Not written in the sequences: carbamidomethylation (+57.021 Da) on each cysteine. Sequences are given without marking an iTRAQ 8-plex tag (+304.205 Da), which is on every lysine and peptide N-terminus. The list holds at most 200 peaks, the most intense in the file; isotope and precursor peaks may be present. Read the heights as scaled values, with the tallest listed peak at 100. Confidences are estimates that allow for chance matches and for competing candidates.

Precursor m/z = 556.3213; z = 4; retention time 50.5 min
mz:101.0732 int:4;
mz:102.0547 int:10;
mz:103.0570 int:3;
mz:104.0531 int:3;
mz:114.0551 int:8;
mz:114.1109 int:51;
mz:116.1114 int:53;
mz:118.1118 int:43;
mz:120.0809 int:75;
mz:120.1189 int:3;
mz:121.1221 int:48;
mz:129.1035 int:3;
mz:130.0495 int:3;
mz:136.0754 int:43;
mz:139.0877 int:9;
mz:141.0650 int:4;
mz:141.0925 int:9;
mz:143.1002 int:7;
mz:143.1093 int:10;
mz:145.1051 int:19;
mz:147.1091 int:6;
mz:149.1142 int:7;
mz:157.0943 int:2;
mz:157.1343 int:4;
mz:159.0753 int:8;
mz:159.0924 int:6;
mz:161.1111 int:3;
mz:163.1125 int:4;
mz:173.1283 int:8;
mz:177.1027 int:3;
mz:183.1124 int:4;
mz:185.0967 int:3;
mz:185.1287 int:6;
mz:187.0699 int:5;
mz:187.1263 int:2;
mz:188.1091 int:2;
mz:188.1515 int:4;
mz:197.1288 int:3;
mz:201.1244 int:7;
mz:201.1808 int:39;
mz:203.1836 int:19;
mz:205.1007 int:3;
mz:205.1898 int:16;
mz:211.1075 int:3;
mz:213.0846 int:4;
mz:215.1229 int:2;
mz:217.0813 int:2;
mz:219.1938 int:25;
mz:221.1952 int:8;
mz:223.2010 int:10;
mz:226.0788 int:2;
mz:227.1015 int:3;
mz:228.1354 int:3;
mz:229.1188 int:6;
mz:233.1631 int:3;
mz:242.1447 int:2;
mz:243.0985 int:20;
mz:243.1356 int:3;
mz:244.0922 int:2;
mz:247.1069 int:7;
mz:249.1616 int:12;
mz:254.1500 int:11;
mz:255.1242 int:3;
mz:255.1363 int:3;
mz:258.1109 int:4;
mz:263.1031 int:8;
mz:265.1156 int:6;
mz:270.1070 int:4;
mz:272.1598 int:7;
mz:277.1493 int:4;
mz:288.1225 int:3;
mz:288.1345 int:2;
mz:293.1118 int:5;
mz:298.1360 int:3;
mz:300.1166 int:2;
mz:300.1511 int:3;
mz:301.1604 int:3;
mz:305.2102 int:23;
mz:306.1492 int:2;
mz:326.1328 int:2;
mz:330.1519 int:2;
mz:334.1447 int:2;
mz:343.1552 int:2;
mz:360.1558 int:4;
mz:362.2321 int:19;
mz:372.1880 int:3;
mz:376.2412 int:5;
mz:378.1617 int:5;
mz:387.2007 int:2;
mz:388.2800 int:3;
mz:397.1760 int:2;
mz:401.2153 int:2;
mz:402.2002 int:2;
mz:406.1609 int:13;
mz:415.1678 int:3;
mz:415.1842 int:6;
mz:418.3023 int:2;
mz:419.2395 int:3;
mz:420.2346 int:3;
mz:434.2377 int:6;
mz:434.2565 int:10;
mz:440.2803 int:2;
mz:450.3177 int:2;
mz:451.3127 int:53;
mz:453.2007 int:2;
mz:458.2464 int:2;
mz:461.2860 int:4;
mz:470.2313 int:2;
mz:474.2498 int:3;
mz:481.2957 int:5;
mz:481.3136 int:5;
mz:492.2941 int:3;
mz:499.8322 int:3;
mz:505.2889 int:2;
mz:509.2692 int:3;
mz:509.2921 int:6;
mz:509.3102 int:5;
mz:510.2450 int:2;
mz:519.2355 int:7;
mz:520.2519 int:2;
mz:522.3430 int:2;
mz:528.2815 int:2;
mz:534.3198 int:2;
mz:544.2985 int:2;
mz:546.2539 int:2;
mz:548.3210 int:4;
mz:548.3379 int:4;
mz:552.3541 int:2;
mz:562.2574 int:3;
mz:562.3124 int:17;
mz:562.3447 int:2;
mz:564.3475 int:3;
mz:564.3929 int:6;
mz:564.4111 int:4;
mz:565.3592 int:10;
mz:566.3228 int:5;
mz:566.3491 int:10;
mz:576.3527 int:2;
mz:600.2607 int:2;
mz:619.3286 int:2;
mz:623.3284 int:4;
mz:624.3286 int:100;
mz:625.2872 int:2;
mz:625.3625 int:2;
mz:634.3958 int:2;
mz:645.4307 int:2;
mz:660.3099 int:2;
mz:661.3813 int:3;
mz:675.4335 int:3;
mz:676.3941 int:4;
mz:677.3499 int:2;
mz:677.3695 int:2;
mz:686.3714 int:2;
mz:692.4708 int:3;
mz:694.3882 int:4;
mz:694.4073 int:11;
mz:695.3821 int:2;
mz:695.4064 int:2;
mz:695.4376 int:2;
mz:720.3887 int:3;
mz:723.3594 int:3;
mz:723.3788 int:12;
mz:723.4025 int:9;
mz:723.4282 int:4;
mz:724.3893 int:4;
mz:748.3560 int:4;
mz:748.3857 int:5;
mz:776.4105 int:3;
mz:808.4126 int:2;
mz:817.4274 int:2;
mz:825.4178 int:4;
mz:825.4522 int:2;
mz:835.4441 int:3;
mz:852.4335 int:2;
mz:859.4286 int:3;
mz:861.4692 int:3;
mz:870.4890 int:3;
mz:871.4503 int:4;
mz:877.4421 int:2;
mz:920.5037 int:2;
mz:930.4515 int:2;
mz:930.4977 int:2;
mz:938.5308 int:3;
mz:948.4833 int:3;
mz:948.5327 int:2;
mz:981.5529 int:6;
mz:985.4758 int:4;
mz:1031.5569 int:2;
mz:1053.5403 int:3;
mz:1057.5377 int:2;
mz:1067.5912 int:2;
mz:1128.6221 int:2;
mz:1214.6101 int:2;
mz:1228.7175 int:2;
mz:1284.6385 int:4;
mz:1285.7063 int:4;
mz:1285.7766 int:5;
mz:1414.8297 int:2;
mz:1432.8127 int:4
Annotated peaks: 102.0547 E immonium, 114.1109 tag reporter, 116.1114 tag reporter, 118.1118 tag reporter, 120.1189 tag reporter, 121.1221 tag reporter, 305.2102 cleaved tag, 434.2565 b(1), 451.3127 y(1), 534.3198 a(2), 544.2985 b(2)-H2O, 562.3124 b(2), 564.4111 y(2), 661.3813 b(3), 675.4335 y(3)-NH3, 692.4708 y(3), 776.4105 b(4), 859.4286 b(5)-H2O, 877.4421 b(5), 930.4977 b(6)-H2O, 948.4833 b(6)
Possible peptides: {"EQVDTAVQELLQLK": "fairly high, 90%"}
Mods: only the fixed ones; Elemental formula: C84[13C]14H168N24[15N]2O31; Monoisotopic mass: 2221.2779 Da; Explained intensity: 25%; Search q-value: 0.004; From protein: Glutamate--tRNA ligase (EPRS1, A0ABI7W2Q3); Position in protein: 932-945

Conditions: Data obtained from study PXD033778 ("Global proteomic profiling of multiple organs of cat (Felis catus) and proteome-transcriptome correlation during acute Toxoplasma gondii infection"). Organism: Felis catus. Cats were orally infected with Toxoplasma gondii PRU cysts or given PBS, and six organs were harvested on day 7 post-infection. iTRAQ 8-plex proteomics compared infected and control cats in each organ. Recorded for this sample: time: 7 days post-infection. Digest: trypsin. Analysis was carried out on TripleTOF 5600.